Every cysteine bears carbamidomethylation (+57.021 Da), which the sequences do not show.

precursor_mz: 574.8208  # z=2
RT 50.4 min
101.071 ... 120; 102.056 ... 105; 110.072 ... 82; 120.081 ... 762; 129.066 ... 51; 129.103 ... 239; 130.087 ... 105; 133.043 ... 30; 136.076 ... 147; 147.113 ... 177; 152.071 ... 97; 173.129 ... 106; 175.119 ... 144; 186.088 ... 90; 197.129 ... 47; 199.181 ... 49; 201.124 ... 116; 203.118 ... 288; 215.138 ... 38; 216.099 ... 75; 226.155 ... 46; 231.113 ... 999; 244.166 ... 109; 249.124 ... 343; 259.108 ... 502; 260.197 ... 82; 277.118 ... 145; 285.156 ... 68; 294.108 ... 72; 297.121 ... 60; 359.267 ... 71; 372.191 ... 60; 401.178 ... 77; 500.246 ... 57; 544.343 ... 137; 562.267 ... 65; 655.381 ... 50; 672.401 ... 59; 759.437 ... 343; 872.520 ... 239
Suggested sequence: [+42.0106]-SFLSQGQVLK - very high, 99%
Mass error: +2.9 ppm
Source protein: ATP synthase peripheral stalk subunit OSCP, mitochondrial (ATP5PO, P48047)
Residues: 163-172
Species: Homo sapiens
Precursor neutral mass: 1147.627 Da
Stretches of unproven order: S1-F2, G6-Q7
Annotation:
  101.071 Imm-Q
  102.056 a1
  120.081 Imm-F
  129.103 y1-H2O
  130.087 y1-NH3
  147.113 y1
  173.129 int(LS-CO)
  186.088 int(QG)
  201.124 int(LS)
  216.099 int(SQ)
  249.124 a2
  259.108 b2-H2O
  260.197 y2
  277.118 b2
  285.156 int(GQV)
  359.267 y3
  372.191 b3-H2O
  401.178 int(SQGQ)
  544.343 y5
  655.381 y6-NH3
  672.401 y6
  759.437 y7
  872.520 y8

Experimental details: Sample origin: Homo sapiens. Sample conditions: material: colon tissue; method: LC-MS/MS, Q Exactive HF. Digested with trypsin. Peptide fragmentation: HCD.